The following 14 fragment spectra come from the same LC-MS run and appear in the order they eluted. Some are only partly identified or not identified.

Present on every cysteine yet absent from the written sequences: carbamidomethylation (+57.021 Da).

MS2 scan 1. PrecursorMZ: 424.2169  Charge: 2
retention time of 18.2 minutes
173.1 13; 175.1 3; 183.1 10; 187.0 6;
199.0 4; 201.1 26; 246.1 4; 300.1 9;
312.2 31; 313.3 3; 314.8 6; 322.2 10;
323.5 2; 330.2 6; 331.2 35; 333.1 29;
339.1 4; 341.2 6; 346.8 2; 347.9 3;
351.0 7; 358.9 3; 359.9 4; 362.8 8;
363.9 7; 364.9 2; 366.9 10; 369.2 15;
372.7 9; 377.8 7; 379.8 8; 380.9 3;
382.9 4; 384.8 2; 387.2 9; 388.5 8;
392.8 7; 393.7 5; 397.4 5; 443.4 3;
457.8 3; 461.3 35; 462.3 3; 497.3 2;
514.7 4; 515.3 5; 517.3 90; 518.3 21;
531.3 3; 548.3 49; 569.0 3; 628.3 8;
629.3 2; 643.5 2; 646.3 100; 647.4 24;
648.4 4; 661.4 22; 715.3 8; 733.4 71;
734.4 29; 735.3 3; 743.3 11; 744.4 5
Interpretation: ADLSQSAR
ID confidence: very high
Could also be: none found
Fragment matches:
173.1 13 none; 175.1 3 y1; 183.1 10 none; 187.0 6 b2;
199.0 4 none; 201.1 26 none; 246.1 4 y2; 300.1 9 b3;
312.2 31 none; 313.3 3 none; 314.8 6 none; 322.2 10 y6-H2O++;
323.5 2 none; 330.2 6 none; 331.2 35 y6++; 333.1 29 y3;
339.1 4 none; 341.2 6 none; 346.8 2 none; 347.9 3 none;
351.0 7 none; 358.9 3 none; 359.9 4 none; 362.8 8 none;
363.9 7 none; 364.9 2 none; 366.9 10 none; 369.2 15 b4-H2O;
372.7 9 none; 377.8 7 none; 379.8 8 none; 380.9 3 none;
382.9 4 none; 384.8 2 none; 387.2 9 b4; 388.5 8 none;
392.8 7 none; 393.7 5 none; 397.4 5 none; 443.4 3 none;
457.8 3 none; 461.3 35 y4; 462.3 3 y4 isotope; 497.3 2 b5-H2O;
514.7 4 none; 515.3 5 b5; 517.3 90 none; 518.3 21 none;
531.3 3 y5-NH3; 548.3 49 y5; 569.0 3 none; 628.3 8 none;
629.3 2 none; 643.5 2 none; 646.3 100 none; 647.4 24 none;
648.4 4 none; 661.4 22 y6; 715.3 8 none; 733.4 71 none;
734.4 29 none; 735.3 3 none; 743.3 11 none; 744.4 5 none

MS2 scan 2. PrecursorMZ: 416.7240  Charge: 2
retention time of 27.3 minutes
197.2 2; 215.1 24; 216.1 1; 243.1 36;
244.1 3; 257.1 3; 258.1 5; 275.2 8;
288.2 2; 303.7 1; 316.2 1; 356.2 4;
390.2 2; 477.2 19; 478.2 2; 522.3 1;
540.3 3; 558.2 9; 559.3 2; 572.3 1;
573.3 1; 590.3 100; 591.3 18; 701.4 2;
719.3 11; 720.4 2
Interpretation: IEISDQK
ID confidence: high
Could also be: none found
Taxon: Mesomycoplasma hyopneumoniae
Fragment matches:
197.2 2 none; 215.1 24 a2; 216.1 1 none; 243.1 36 b2;
244.1 3 none; 257.1 3 y2-H2O; 258.1 5 y2-NH3; 275.2 8 y2;
288.2 2 none; 303.7 1 none; 316.2 1 none; 356.2 4 b3;
390.2 2 y3; 477.2 19 y4; 478.2 2 y4 isotope; 522.3 1 none;
540.3 3 b5-H2O; 558.2 9 b5; 559.3 2 b5 isotope; 572.3 1 none;
573.3 1 none; 590.3 100 y5; 591.3 18 y5 isotope; 701.4 2 y6-H2O;
719.3 11 y6; 720.4 2 y6 isotope

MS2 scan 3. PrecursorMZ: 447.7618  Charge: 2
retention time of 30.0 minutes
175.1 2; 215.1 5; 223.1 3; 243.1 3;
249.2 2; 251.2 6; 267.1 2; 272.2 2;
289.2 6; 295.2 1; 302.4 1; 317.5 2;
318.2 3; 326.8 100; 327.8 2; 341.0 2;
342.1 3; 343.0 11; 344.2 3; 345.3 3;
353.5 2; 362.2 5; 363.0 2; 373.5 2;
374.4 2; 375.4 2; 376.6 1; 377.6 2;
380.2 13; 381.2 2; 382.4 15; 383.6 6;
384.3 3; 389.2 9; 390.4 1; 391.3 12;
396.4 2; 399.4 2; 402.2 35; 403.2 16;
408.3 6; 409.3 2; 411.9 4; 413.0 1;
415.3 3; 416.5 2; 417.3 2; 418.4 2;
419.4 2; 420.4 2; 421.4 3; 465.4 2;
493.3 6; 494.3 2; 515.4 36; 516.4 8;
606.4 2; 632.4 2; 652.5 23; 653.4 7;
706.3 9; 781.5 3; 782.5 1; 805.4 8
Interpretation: IEHLINR
ID confidence: high
Could also be: none found
Taxon: Mesomycoplasma hyopneumoniae
Fragment matches:
175.1 2 y1; 215.1 5 a2; 223.1 3 none; 243.1 3 b2;
249.2 2 none; 251.2 6 none; 267.1 2 none; 272.2 2 none;
289.2 6 y2; 295.2 1 none; 302.4 1 none; 317.5 2 none;
318.2 3 none; 326.8 100 y5++; 327.8 2 none; 341.0 2 none;
342.1 3 none; 343.0 11 none; 344.2 3 none; 345.3 3 none;
353.5 2 none; 362.2 5 b3-H2O; 363.0 2 none; 373.5 2 none;
374.4 2 none; 375.4 2 none; 376.6 1 none; 377.6 2 none;
380.2 13 b3; 381.2 2 b3 isotope; 382.4 15 y6-H2O++; 383.6 6 none;
384.3 3 y3-H2O; 389.2 9 none; 390.4 1 none; 391.3 12 y6++;
396.4 2 none; 399.4 2 none; 402.2 35 y3; 403.2 16 none;
408.3 6 none; 409.3 2 none; 411.9 4 none; 413.0 1 none;
415.3 3 none; 416.5 2 none; 417.3 2 none; 418.4 2 none;
419.4 2 none; 420.4 2 none; 421.4 3 none; 465.4 2 none;
493.3 6 b4; 494.3 2 b4 isotope; 515.4 36 y4; 516.4 8 y4 isotope;
606.4 2 b5; 632.4 2 none; 652.5 23 y5; 653.4 7 y5 isotope;
706.3 9 none; 781.5 3 y6; 782.5 1 y6 isotope; 805.4 8 none

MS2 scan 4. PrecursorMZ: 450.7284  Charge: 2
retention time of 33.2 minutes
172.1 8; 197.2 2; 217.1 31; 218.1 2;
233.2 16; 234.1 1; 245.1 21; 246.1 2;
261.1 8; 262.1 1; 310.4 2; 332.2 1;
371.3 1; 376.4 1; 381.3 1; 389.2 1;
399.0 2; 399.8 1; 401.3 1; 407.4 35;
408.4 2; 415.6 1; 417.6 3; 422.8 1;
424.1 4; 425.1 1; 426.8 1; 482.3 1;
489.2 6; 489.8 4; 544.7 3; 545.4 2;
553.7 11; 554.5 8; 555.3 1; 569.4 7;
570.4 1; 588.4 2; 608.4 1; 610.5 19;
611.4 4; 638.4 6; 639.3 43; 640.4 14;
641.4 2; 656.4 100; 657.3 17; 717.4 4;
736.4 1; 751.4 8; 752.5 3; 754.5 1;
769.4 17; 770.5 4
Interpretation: unknown

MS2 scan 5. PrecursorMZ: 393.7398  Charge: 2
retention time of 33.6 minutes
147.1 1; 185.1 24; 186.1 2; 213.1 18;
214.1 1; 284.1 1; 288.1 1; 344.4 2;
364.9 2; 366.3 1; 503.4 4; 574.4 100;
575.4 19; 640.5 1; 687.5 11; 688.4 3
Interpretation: VLANIEK
ID confidence: moderate
Could also be: none found
Fragment matches:
147.1 1 none; 185.1 24 a2; 186.1 2 none; 213.1 18 b2;
214.1 1 none; 284.1 1 none; 288.1 1 none; 344.4 2 none;
364.9 2 none; 366.3 1 none; 503.4 4 y4; 574.4 100 y5;
575.4 19 y5 isotope; 640.5 1 b6; 687.5 11 y6; 688.4 3 y6 isotope

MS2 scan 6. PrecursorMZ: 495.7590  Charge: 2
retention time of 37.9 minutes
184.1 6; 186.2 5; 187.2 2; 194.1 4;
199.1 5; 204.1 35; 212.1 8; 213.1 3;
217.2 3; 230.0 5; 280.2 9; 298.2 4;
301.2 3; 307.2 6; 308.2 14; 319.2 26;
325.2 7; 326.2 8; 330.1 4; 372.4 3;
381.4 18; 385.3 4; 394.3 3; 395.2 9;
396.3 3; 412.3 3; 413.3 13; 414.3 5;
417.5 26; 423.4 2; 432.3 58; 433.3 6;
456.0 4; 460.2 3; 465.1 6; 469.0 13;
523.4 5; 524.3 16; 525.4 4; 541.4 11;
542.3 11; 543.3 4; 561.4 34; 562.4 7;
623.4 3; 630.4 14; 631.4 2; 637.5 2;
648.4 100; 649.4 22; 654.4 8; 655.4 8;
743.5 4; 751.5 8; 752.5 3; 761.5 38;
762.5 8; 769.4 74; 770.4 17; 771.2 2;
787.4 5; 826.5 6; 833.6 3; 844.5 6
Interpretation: QTISELDGK
ID confidence: very high
Could also be: none found
Taxon: Mesomycoplasma hyopneumoniae
Fragment matches:
184.1 6 none; 186.2 5 y2-H2O; 187.2 2 none; 194.1 4 none;
199.1 5 none; 204.1 35 y2; 212.1 8 b2-H2O; 213.1 3 none;
217.2 3 none; 230.0 5 none; 280.2 9 none; 298.2 4 none;
301.2 3 y3-H2O; 307.2 6 none; 308.2 14 none; 319.2 26 y3;
325.2 7 b3-H2O; 326.2 8 b3-NH3; 330.1 4 none; 372.4 3 none;
381.4 18 y7++; 385.3 4 none; 394.3 3 none; 395.2 9 none;
396.3 3 none; 412.3 3 b4-H2O; 413.3 13 b4-NH3; 414.3 5 none;
417.5 26 none; 423.4 2 none; 432.3 58 y4; 433.3 6 y4 isotope;
456.0 4 none; 460.2 3 none; 465.1 6 none; 469.0 13 none;
523.4 5 none; 524.3 16 none; 525.4 4 none; 541.4 11 b5-H2O;
542.3 11 b5-NH3; 543.3 4 none; 561.4 34 y5; 562.4 7 y5 isotope;
623.4 3 none; 630.4 14 y6-H2O; 631.4 2 none; 637.5 2 none;
648.4 100 y6; 649.4 22 y6 isotope; 654.4 8 b6-H2O; 655.4 8 b6-NH3;
743.5 4 y7-H2O; 751.5 8 none; 752.5 3 none; 761.5 38 y7;
762.5 8 y7 isotope; 769.4 74 b7-H2O; 770.4 17 none; 771.2 2 none;
787.4 5 b7; 826.5 6 none; 833.6 3 none; 844.5 6 none

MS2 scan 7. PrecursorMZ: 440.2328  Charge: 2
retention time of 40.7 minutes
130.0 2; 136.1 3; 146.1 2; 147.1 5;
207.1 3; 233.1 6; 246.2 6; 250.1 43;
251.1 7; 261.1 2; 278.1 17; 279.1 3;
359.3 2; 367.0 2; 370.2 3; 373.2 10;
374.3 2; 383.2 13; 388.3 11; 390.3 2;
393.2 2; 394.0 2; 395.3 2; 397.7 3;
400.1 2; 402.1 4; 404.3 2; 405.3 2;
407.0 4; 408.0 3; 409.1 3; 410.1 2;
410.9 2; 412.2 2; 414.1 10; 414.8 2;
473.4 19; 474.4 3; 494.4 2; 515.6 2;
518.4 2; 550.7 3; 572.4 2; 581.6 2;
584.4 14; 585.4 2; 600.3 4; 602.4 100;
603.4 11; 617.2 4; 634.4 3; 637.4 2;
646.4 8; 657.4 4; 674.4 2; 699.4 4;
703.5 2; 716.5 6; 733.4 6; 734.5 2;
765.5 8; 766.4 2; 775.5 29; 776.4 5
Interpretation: NYENIVK
ID confidence: high
Could also be: none found
Taxon: Mesomycoplasma hyopneumoniae
Fragment matches:
130.0 2 none; 136.1 3 Imm-Y; 146.1 2 none; 147.1 5 y1;
207.1 3 none; 233.1 6 none; 246.2 6 y2; 250.1 43 a2;
251.1 7 none; 261.1 2 b2-NH3; 278.1 17 b2; 279.1 3 none;
359.3 2 y3; 367.0 2 none; 370.2 3 none; 373.2 10 none;
374.3 2 none; 383.2 13 y6++; 388.3 11 none; 390.3 2 none;
393.2 2 none; 394.0 2 none; 395.3 2 none; 397.7 3 none;
400.1 2 none; 402.1 4 none; 404.3 2 none; 405.3 2 none;
407.0 4 none; 408.0 3 none; 409.1 3 none; 410.1 2 none;
410.9 2 none; 412.2 2 none; 414.1 10 none; 414.8 2 none;
473.4 19 y4; 474.4 3 y4 isotope; 494.4 2 none; 515.6 2 none;
518.4 2 none; 550.7 3 none; 572.4 2 none; 581.6 2 none;
584.4 14 y5-H2O; 585.4 2 none; 600.3 4 none; 602.4 100 y5;
603.4 11 y5 isotope; 617.2 4 b5-NH3; 634.4 3 b5; 637.4 2 none;
646.4 8 none; 657.4 4 none; 674.4 2 none; 699.4 4 none;
703.5 2 none; 716.5 6 none; 733.4 6 b6; 734.5 2 b6 isotope;
765.5 8 y6; 766.4 2 y6 isotope; 775.5 29 none; 776.4 5 none

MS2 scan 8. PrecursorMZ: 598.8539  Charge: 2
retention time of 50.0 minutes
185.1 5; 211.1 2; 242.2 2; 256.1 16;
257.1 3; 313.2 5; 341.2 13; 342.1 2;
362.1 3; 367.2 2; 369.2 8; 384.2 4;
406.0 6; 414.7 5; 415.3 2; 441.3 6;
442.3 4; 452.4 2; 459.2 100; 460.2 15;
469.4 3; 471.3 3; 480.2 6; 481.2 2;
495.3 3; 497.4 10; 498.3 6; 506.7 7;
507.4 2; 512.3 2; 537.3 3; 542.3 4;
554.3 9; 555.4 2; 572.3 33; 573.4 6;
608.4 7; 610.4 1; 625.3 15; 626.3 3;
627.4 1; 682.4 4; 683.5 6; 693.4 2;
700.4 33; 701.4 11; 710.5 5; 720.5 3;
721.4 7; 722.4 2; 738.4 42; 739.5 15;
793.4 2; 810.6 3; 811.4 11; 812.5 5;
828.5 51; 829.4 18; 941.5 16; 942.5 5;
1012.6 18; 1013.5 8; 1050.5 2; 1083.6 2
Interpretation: unknown

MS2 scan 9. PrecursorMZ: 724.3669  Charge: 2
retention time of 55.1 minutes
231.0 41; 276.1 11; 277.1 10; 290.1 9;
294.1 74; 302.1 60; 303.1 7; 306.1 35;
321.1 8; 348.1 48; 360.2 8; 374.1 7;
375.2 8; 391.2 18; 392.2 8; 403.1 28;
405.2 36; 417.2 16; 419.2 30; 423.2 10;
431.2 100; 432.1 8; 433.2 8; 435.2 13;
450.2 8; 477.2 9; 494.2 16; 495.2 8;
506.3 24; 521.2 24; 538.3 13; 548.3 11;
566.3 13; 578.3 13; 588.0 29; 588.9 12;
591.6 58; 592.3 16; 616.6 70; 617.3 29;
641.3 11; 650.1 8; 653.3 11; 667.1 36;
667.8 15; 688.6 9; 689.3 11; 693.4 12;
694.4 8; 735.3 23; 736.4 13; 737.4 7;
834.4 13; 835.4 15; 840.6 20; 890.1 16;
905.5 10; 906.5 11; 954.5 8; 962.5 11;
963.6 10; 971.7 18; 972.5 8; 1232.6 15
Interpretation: unidentified

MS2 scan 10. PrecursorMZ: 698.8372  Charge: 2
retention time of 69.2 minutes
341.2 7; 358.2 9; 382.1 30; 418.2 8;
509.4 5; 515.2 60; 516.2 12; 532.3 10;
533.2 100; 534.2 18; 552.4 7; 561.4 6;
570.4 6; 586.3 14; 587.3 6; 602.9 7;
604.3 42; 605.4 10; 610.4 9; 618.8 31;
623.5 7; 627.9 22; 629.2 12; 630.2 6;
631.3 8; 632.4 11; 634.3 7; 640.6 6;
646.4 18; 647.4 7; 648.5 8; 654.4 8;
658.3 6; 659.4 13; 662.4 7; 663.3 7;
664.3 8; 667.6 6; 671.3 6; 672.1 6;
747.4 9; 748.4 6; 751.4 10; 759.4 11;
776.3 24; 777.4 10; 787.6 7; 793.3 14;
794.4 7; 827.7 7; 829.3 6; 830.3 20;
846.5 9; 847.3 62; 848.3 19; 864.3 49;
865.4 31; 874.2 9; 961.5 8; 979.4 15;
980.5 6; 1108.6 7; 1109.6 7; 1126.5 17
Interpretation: not identified

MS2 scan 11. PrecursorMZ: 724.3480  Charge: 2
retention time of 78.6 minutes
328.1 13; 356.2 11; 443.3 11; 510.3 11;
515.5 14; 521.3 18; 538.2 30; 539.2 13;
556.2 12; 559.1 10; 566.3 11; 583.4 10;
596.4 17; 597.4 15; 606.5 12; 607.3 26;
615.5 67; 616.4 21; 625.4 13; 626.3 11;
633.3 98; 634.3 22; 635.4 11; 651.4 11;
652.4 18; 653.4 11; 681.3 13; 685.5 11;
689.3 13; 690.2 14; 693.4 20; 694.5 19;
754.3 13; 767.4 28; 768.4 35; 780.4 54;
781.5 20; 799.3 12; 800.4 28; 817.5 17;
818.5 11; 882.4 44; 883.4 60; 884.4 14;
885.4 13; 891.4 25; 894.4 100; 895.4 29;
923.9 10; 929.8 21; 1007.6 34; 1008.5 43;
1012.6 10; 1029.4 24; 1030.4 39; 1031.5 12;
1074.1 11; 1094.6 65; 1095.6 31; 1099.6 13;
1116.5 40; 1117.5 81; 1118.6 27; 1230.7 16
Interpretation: FAISFDGNSNTFK
ID confidence: moderate
Could also be: none found
Fragment matches:
328.1 13 none; 356.2 11 none; 443.3 11 none; 510.3 11 none;
515.5 14 y9++; 521.3 18 none; 538.2 30 a5; 539.2 13 none;
556.2 12 none; 559.1 10 none; 566.3 11 b5; 583.4 10 none;
596.4 17 y5; 597.4 15 none; 606.5 12 none; 607.3 26 none;
615.5 67 y11++; 616.4 21 none; 625.4 13 none; 626.3 11 none;
633.3 98 none; 634.3 22 none; 635.4 11 none; 651.4 11 none;
652.4 18 none; 653.4 11 none; 681.3 13 b6; 685.5 11 none;
689.3 13 none; 690.2 14 none; 693.4 20 none; 694.5 19 none;
754.3 13 none; 767.4 28 y7; 768.4 35 none; 780.4 54 none;
781.5 20 none; 799.3 12 none; 800.4 28 none; 817.5 17 none;
818.5 11 none; 882.4 44 y8; 883.4 60 none; 884.4 14 none;
885.4 13 none; 891.4 25 none; 894.4 100 none; 895.4 29 none;
923.9 10 none; 929.8 21 none; 1007.6 34 none; 1008.5 43 none;
1012.6 10 none; 1029.4 24 y9; 1030.4 39 none; 1031.5 12 none;
1074.1 11 none; 1094.6 65 none; 1095.6 31 none; 1099.6 13 none;
1116.5 40 y10; 1117.5 81 none; 1118.6 27 none; 1230.7 16 none

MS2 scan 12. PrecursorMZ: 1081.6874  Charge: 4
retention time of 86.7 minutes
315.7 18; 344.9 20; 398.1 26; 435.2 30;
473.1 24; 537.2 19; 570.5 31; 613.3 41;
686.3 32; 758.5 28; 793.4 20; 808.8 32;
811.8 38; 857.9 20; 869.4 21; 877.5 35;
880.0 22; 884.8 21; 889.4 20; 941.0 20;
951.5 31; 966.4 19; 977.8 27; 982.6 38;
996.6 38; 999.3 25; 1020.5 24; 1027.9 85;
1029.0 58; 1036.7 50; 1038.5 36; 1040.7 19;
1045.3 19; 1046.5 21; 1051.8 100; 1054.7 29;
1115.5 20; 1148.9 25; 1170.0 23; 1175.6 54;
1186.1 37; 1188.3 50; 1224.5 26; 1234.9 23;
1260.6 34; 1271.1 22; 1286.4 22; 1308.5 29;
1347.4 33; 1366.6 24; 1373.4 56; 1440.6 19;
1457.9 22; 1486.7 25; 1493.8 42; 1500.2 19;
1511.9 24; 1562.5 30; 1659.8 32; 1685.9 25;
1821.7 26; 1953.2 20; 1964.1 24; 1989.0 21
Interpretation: no peptide assigned

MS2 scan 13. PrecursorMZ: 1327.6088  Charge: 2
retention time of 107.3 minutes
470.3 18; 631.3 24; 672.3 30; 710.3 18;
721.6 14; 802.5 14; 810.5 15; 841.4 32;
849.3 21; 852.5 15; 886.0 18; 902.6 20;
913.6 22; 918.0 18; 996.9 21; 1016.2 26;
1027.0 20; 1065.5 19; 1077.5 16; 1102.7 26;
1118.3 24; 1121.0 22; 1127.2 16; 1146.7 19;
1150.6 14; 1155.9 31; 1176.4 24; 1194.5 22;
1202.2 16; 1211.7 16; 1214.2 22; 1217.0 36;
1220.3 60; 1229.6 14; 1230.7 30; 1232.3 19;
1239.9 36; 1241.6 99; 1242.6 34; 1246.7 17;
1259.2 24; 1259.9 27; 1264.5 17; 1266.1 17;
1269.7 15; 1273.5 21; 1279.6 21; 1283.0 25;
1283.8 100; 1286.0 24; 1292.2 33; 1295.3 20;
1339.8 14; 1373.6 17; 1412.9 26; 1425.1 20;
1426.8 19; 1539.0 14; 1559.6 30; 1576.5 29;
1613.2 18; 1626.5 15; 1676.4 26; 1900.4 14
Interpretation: no confident match

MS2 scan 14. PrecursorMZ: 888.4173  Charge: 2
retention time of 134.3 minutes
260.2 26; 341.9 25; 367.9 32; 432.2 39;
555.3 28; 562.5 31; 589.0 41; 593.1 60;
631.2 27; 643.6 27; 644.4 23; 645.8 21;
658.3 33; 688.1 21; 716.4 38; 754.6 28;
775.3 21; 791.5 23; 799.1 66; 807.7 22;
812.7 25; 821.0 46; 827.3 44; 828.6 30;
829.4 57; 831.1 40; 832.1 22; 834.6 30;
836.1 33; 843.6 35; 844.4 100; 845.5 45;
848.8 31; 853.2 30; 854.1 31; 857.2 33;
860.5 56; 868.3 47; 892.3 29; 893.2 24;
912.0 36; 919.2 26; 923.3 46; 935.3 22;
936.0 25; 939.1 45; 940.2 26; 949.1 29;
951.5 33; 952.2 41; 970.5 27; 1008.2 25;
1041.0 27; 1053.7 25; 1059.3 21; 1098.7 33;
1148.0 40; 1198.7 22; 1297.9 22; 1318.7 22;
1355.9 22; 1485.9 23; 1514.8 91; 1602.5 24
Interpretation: unassigned

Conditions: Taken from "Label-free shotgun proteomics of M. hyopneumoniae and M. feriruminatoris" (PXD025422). Organisms in this study: Mesomycoplasma hyopneumoniae 232 and Mycoplasma feriruminatoris. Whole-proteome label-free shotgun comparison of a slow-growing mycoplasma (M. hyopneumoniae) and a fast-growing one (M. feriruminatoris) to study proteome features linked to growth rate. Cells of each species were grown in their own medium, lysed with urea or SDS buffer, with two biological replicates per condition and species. Sample conditions: strain: 232; material: cells; medium: Hayflick medium without glucose with 0.5% sodium pyruvate; time: 48 h growth. The enzyme used for digestion was trypsin. Data were collected with CID fragmentation on LTQ Orbitrap Velos. MS2 resolution: low (0.5 m/z tolerance).